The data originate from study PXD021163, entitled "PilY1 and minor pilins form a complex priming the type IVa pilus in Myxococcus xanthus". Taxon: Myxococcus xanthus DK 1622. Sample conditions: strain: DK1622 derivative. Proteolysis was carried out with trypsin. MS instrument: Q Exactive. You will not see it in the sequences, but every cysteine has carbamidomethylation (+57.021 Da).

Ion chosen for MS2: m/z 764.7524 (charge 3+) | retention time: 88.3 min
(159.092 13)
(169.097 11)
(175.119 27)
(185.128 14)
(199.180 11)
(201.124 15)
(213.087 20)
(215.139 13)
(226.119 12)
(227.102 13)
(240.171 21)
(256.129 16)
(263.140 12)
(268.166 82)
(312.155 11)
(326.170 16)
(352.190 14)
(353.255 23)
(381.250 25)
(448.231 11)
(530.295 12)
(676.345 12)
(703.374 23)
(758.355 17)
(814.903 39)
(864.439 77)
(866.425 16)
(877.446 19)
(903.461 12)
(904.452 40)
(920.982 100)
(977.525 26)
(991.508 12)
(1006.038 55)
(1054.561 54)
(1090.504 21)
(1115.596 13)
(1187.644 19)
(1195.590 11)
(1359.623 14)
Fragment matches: 175.119 [y1], 448.231 [y3], 676.345 [y5], 904.452 [y7], 1359.623 [y12], 814.903 [y14(2+)], 864.439 [y15(2+)], 920.982 [y16(2+)], 977.525 [y17(2+)], 1006.038 [y18(2+)], 1054.561 [y19(2+)], 703.374 [y19(3+)], 185.128 [b2], 268.166 [int(IPG)], 381.250 [int(IPGI)], 159.092 [imm(W)]
What it could be:
1) AIPGIIVLRPGDAN[Deamidated]EVVESWR (prob. 0.98)
Precursor mass error: +3.5 ppm
Protein match: Transketolase (tkt, Q1CVV7)
Species: Myxococcus xanthus
Neutral mass: 2291.235 Da